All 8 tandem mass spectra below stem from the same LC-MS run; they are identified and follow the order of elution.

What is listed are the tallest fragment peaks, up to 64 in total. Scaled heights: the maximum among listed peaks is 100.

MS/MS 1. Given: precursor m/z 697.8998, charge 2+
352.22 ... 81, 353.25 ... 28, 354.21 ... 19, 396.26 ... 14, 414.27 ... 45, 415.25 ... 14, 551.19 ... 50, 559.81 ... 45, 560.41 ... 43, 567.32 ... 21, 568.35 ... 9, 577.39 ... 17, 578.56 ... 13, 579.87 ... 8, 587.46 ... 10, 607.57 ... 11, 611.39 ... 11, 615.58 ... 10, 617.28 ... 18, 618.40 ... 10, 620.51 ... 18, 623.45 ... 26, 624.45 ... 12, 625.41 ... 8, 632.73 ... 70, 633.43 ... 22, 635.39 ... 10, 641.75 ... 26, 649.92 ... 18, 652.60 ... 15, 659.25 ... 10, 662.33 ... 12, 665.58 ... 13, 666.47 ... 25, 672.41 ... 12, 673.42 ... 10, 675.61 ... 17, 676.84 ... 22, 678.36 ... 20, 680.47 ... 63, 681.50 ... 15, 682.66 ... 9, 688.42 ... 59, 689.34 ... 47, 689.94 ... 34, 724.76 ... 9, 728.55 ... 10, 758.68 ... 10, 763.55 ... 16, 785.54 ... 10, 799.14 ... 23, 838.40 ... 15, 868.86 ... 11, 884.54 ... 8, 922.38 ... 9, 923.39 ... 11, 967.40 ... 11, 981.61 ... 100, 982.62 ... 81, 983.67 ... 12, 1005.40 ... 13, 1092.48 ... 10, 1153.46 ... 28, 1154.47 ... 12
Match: YLHPVLQRQQL - 99%
Matched peaks: {"396.26": "b3-H2O+", "414.27": "b3+", "415.25": "b3+ isotope", "559.81": "y9++", "672.41": "y5+", "688.42": "precursor-H2O++", "785.54": "y6+", "884.54": "y7+", "981.61": "y8+"}

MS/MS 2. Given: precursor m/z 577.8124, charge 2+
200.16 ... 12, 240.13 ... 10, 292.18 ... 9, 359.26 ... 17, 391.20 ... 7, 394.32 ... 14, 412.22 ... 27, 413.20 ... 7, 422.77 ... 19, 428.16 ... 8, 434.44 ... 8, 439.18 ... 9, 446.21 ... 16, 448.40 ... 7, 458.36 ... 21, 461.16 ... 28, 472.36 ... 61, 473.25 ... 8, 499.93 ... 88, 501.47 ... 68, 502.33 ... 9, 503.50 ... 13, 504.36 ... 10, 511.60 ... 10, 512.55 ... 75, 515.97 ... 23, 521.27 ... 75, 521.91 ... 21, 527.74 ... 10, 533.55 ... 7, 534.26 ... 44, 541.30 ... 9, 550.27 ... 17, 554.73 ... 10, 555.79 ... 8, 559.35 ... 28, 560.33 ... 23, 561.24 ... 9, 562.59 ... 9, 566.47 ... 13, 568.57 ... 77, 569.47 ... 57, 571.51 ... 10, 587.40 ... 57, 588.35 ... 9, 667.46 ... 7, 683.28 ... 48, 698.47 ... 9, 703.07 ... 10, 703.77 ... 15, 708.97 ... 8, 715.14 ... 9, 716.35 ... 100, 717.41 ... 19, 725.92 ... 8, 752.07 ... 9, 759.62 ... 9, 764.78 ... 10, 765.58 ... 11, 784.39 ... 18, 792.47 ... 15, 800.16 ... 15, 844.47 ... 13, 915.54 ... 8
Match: [-17.0265]-QQAKEDLARL - 99%
Matched peaks: {"240.13": "b2+", "359.26": "y3+", "422.77": "y7++", "434.44": "b8++", "439.18": "b4+", "458.36": "y8++", "472.36": "y4+", "473.25": "y4+ isotope", "512.55": "b9++", "550.27": "b5-H2O+", "568.57": "precursor-H2O++", "587.40": "y5+", "588.35": "y5+ isotope", "683.28": "b6+", "716.35": "y6+", "717.41": "y6+ isotope", "844.47": "y7+", "915.54": "y8+"}

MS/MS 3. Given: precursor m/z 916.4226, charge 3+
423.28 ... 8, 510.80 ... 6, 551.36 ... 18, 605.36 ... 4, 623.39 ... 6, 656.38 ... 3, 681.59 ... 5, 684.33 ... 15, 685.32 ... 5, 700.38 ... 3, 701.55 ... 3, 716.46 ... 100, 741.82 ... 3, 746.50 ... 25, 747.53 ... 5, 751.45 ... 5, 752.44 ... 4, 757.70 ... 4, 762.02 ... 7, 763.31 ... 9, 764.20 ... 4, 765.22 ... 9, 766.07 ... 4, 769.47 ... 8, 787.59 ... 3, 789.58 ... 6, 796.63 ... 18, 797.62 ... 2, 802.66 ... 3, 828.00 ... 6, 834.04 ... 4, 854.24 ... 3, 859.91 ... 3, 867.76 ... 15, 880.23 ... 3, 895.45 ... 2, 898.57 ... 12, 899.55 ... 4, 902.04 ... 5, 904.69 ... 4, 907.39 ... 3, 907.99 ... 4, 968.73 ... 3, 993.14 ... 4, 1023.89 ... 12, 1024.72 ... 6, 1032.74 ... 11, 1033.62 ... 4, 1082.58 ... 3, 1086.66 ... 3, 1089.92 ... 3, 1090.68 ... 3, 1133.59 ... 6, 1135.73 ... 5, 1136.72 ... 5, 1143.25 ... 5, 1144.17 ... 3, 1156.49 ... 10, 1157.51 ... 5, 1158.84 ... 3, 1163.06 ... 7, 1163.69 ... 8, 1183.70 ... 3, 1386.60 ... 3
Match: [-17.0265]-QRDGEDQTQDTELVETRPAGDRTF - 90%
Matched peaks: {"423.28": "y3+", "551.36": "b5-H2O+", "681.59": "y12++", "684.33": "b6+", "685.32": "b6+ isotope", "763.31": "y7+", "764.20": "y7+ isotope", "796.63": "y14++", "895.45": "b8-H2O+", "968.73": "y17++", "993.14": "b17++", "1023.89": "y18-H2O++ or y18-NH3++", "1032.74": "y18++ or b18-H2O++", "1156.49": "b10+", "1157.51": "b10+ isotope", "1163.06": "b21++", "1386.60": "b12+"}

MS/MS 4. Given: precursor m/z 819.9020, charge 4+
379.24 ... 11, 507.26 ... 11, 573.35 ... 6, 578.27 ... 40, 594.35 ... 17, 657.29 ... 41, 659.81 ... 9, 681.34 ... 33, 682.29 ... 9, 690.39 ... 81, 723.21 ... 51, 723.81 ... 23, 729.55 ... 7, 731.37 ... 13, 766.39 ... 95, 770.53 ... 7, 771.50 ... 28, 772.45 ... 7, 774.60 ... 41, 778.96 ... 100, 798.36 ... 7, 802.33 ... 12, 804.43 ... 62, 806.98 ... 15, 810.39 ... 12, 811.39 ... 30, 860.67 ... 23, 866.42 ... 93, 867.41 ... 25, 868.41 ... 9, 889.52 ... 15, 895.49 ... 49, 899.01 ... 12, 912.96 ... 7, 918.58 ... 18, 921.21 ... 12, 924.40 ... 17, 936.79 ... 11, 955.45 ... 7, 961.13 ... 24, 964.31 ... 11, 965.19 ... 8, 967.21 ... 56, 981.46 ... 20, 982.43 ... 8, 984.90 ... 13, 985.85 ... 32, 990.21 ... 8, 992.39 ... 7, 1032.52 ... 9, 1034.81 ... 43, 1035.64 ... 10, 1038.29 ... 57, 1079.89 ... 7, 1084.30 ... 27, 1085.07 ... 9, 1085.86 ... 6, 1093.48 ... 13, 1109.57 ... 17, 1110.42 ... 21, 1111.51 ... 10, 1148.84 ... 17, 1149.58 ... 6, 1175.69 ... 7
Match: FIIQDRC[+57.0215]PHTRDSTIQVVENGESSQGRF - 99%
Matched peaks: {"379.24": "y3+", "507.26": "y4+", "594.35": "y5+", "657.29": "b16+++", "681.34": "y6+", "682.29": "y6+ isotope", "690.39": "b17+++", "723.21": "b18+++", "766.39": "b19+++ or y14-H2O++", "770.53": "b12++", "804.43": "b20+++", "810.39": "y7+", "866.42": "b22+++", "895.49": "b23+++", "921.21": "b15++", "924.40": "b24+++", "967.21": "b25+++", "981.46": "y9+", "982.43": "y9+ isotope", "984.90": "b16++", "985.85": "b26+++", "1034.81": "b17++", "1084.30": "b18++", "1093.48": "y10-NH3+", "1110.42": "y10+", "1111.51": "y10+ isotope", "1148.84": "b19++", "1149.58": "b9-H2O+"}

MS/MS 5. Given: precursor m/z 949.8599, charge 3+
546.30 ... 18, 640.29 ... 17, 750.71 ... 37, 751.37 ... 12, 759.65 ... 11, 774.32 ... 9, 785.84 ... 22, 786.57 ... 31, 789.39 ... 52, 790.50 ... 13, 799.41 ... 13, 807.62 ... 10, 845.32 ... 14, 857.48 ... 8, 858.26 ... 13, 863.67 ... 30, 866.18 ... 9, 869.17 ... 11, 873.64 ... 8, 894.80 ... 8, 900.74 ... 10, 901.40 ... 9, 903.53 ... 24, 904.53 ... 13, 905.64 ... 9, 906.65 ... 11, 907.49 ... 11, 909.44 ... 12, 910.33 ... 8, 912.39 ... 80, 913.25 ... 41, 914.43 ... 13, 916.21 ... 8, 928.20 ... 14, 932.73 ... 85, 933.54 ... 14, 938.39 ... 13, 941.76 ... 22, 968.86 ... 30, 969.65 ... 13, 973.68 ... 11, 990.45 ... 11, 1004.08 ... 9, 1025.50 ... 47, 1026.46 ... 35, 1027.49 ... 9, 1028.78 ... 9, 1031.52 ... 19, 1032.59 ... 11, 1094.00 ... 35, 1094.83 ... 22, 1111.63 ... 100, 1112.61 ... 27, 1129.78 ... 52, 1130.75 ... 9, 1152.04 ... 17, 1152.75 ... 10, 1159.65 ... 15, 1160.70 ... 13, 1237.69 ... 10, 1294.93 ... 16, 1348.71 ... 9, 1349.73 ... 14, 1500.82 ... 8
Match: IFNSEAHLLPILPKDKKEVEIREE - 90%
Matched peaks: {"546.30": "y4+", "750.71": "y12++", "774.32": "y6+", "799.41": "b7+", "845.32": "b15++", "863.67": "y14++", "903.53": "y7+", "904.53": "y7+ isotope", "968.86": "y16++", "1025.50": "b9+", "1026.46": "b9+ isotope", "1028.78": "b18-H2O++", "1031.52": "y8+", "1032.59": "y8+ isotope", "1094.00": "y18++", "1159.65": "y9+", "1160.70": "y9+ isotope", "1348.71": "b12+"}

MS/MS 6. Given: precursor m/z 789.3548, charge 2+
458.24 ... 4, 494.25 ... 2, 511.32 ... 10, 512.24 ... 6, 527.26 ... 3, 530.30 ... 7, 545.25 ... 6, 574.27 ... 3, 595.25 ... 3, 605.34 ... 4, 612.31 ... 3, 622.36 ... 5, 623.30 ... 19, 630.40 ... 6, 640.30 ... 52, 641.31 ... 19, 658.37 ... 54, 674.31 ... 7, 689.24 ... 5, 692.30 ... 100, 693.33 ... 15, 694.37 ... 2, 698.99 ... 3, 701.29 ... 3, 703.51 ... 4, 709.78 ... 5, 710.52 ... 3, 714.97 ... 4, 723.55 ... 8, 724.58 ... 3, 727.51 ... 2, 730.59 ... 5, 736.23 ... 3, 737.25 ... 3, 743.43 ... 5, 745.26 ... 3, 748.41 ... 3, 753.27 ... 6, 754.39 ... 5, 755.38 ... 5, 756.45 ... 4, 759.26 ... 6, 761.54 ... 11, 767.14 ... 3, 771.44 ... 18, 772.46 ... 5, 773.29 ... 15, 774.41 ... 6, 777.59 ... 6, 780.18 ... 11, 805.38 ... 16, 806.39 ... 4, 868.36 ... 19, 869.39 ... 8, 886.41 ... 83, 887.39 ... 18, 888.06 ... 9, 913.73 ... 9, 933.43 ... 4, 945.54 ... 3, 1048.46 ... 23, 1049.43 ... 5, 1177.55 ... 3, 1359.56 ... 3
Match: ADLTEDQLPSC[+57.0215]ESL - 99%
Matched peaks: {"530.30": "b5+", "595.25": "y5+", "674.31": "y6-H2O+", "692.30": "y6+", "693.33": "y6+ isotope", "755.38": "b7-H2O+", "773.29": "b7+", "774.41": "b7+ isotope", "780.18": "precursor-H2O++", "805.38": "y7+", "806.39": "y7+ isotope", "868.36": "b8-H2O+", "886.41": "b8+", "887.39": "b8+ isotope", "933.43": "y8+", "1048.46": "y9+", "1049.43": "y9+ isotope", "1177.55": "y10+", "1359.56": "b12+"}

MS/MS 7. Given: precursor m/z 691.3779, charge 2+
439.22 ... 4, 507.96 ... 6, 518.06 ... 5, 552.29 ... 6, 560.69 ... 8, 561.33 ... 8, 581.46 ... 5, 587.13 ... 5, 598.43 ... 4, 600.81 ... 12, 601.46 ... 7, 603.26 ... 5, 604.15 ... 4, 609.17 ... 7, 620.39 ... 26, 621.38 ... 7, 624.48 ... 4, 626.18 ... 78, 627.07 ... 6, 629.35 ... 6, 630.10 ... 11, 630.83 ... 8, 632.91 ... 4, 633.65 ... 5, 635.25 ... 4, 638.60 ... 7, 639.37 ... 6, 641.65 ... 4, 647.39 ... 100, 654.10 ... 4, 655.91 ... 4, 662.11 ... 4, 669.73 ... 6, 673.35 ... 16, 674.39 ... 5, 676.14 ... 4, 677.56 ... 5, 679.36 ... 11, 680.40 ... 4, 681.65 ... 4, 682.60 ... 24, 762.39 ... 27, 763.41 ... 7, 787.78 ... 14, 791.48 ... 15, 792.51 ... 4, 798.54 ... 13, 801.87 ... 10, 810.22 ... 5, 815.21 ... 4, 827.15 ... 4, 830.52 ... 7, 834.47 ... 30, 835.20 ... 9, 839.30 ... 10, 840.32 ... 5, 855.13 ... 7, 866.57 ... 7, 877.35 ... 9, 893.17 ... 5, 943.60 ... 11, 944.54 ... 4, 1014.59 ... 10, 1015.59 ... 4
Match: HAAIGGIPLLAGEY - 90%
Matched peaks: {"439.22": "y4+", "552.29": "y5+", "600.81": "b13++", "620.39": "b7+", "621.38": "b7+ isotope", "647.39": "y6-H2O+", "682.60": "precursor-H2O++", "762.39": "y7+", "763.41": "y7+ isotope", "830.52": "b9+", "943.60": "b10+", "944.54": "b10+ isotope", "1014.59": "b11+", "1015.59": "b11+ isotope"}

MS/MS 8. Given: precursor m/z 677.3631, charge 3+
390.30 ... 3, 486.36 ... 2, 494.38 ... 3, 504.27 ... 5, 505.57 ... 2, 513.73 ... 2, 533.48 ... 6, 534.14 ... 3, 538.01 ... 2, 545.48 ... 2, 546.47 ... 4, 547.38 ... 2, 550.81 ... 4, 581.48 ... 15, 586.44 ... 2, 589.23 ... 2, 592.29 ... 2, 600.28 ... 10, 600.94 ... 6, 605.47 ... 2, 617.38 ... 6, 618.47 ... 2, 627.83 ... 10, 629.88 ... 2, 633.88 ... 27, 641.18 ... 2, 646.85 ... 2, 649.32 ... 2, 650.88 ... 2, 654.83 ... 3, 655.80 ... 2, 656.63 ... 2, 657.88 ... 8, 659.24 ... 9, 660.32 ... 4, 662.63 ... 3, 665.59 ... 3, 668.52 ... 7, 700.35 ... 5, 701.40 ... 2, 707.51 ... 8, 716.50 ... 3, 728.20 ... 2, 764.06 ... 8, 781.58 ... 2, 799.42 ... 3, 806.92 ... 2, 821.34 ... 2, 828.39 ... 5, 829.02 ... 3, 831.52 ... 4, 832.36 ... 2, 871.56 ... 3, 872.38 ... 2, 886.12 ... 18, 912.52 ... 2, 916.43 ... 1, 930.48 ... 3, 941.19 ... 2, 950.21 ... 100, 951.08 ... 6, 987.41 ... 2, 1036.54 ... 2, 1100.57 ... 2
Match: MKDLADELALVDVIEDKL - 99%
Matched peaks: {"494.38": "b9++", "504.27": "y4+", "550.81": "b10++", "600.28": "b11++ or y5-NH3+", "617.38": "y5+", "618.47": "y5+ isotope", "627.83": "y17-H2O+++ or b17-H2O+++", "633.88": "y17+++ or b17+++", "657.88": "b12++", "707.51": "b13++", "716.50": "y6+", "831.52": "y7+", "832.36": "y7+ isotope", "886.12": "y16++ or b16++", "912.52": "y8-H2O+", "930.48": "y8+", "950.21": "y17++ or b17++"}

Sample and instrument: organism=Homo sapiens. The sample: method: Orbitrap Fusion Lumos, chymotrypsin digest, CID. The enzyme used for digestion was chymotrypsin. Fragmentation technique: CID. Fragment m/z values are accurate only to about 0.5.